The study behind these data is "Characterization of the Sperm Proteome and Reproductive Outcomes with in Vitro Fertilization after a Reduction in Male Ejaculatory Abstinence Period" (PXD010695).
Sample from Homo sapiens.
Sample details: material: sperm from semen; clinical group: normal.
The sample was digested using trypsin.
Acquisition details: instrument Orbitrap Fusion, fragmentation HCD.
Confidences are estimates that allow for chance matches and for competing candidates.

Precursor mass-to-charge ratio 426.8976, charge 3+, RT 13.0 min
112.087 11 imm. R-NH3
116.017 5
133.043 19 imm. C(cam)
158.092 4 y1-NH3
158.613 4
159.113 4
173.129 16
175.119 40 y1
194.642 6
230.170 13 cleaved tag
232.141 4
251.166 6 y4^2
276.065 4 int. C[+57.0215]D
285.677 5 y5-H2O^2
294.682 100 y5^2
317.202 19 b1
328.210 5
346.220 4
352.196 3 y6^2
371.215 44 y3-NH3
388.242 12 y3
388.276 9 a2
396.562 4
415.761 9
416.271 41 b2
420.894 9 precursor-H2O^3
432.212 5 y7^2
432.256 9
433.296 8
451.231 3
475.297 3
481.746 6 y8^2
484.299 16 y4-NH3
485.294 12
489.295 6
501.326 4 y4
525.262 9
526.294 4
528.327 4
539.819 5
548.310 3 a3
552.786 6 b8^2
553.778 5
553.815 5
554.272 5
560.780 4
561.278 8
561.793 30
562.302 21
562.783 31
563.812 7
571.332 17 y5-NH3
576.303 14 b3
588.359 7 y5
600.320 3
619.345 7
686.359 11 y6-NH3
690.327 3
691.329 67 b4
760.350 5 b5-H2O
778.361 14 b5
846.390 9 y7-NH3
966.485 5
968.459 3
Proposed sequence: [+229.1629]-SVC[+57.0215]DSLGRR 0.99
Molecular formula: C48[13C]4H92N17[15N]O17S | Theoretical neutral mass: 1277.6713 Da | Mass error: -0.3 ppm | Cleavages seen: 7 of 8 | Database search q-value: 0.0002 | Protein: Acrosin-binding protein (ACRBP, Q8NEB7) | Neutral mass: 1277.671 Da